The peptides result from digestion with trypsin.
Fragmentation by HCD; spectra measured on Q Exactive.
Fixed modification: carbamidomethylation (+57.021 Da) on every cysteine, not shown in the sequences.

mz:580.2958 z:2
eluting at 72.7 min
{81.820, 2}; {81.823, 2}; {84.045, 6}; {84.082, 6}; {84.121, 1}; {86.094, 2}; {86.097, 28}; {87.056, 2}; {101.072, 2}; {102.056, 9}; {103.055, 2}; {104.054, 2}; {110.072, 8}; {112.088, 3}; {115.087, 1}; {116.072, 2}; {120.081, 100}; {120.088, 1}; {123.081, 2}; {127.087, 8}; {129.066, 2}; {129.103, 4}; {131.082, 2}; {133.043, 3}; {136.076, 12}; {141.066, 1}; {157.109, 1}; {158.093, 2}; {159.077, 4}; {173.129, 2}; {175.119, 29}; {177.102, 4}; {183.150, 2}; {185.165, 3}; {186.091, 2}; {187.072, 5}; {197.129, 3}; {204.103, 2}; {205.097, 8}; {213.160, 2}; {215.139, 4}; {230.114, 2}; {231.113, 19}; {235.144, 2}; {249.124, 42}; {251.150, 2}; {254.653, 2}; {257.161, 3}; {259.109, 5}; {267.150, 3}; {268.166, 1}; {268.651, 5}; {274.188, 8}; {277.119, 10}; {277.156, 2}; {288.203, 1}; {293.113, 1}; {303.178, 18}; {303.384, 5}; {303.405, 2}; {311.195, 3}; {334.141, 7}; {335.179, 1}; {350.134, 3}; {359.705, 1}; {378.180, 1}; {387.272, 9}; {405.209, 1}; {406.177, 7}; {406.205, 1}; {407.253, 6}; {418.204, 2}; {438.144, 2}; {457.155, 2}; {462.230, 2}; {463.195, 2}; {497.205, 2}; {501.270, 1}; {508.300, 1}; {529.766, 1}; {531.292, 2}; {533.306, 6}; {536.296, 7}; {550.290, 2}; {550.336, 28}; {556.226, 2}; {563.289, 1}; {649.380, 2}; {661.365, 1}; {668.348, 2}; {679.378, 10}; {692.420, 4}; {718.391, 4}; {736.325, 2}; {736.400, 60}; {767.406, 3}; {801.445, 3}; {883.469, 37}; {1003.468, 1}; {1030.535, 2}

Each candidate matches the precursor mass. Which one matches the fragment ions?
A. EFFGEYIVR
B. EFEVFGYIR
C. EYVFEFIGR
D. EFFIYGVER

(A)

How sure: firm
Fragment matches:
m/z 84.045: immonium E-H2O
m/z 86.097: immonium L/I
m/z 102.056: a1+
m/z 112.088: immonium R-NH3
m/z 120.081: immonium F
m/z 136.076: immonium Y
m/z 157.109: y1-H2O+
m/z 158.093: y1-NH3+
m/z 159.077: internal GE-CO
m/z 175.119: y1+
m/z 177.102: internal FG-CO
m/z 185.165: internal IV-CO
m/z 187.072: internal GE
m/z 205.097: internal FG
m/z 213.160: internal IV
m/z 249.124: a2+
m/z 257.161: y2-NH3+
m/z 259.109: b2-H2O+
m/z 274.188: y2+
m/z 277.119: b2+
m/z 277.156: internal YI
m/z 293.113: internal EY
m/z 334.141: internal FGE
m/z 350.134: internal GEY
m/z 387.272: y3+
m/z 406.177: b3-H2O+
m/z 463.195: b4-H2O+
m/z 497.205: internal FGEY
m/z 533.306: y4-NH3+
m/z 550.336: y4+
m/z 661.365: y5-H2O+
m/z 679.378: y5+
m/z 718.391: y6-H2O+
m/z 736.400: y6+
m/z 883.469: y7+
m/z 1030.535: y8+